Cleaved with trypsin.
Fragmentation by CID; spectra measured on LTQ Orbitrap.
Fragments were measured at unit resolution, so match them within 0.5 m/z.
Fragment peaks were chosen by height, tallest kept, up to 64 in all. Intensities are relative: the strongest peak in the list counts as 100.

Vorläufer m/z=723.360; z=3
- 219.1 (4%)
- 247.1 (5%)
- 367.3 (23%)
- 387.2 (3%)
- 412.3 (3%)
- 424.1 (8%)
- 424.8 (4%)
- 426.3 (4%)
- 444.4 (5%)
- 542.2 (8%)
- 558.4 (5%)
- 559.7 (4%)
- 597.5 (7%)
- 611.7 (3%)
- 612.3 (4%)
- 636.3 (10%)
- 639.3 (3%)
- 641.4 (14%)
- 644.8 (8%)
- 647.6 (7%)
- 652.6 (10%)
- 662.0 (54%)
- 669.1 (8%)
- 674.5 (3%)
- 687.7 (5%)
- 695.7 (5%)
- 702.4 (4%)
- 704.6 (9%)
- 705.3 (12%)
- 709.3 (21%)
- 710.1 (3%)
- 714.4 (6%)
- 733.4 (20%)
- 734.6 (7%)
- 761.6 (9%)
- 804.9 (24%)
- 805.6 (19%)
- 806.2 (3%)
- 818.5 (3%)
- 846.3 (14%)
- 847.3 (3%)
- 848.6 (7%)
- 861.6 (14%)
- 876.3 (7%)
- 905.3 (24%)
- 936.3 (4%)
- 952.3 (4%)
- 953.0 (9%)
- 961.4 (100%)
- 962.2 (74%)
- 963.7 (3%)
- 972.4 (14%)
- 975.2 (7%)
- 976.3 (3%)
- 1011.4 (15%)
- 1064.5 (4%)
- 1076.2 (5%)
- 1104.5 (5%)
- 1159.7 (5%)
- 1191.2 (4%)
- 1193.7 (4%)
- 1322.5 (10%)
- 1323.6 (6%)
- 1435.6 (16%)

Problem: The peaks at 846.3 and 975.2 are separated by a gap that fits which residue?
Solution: The gap equals 128.9 and corresponds to glutamate (E), which has a residue mass of 129.0.

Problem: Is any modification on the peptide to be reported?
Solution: Yes. On the peptide: carbamidomethylation on C7 and carbamidomethylation on C15.

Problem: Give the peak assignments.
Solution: 636.3 [y5], 733.4 [y6], 367.3 [y6^2+], 846.3 [y7], 424.1 [y7^2+], 975.2 [y8], 1104.5 [y9], 761.6 [y12^2+], 804.9 [y13^2+], 861.6 [y14^2+], 905.3 [y15^2+], 641.4 [y16^3+], 247.1 [b2], 936.3 [b8], 1064.5 [b9], 1322.5 [b11], 662.0 [b11^2+], 1435.6 [b12], 542.2 [b5-H2O], 652.6 [b11-H2O^2+], 709.3 [b12-H2O^2+], 219.1 [a2], 961.4 [y16^2+ or b16^2+], 1011.4 [b17^2+ or y17^2+], 734.6 [y6 isotope], 847.3 [y7 isotope], 976.3 [y8 isotope], 1323.6 [b11 isotope]

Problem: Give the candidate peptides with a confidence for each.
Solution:
  FVLSLSC[+57.0215]EKEELPEC[+57.0215]VTK | 0.99

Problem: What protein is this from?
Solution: Twitching motility protein PilT (FXB42_14000, A0A5D0WIJ7, Acetobacterium wieringae), residues 117 to 134; number of other genes with the same peptide: 1.

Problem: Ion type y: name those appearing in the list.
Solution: y5, y6, y7, y8, y9, y12, y13, y14, y15 and y16.

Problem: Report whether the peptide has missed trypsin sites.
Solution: 1 found, after K9.

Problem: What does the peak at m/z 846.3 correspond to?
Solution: At m/z 846.3 the ion is y7, which denotes the last 7 residues (LPECVTK), charge 1+.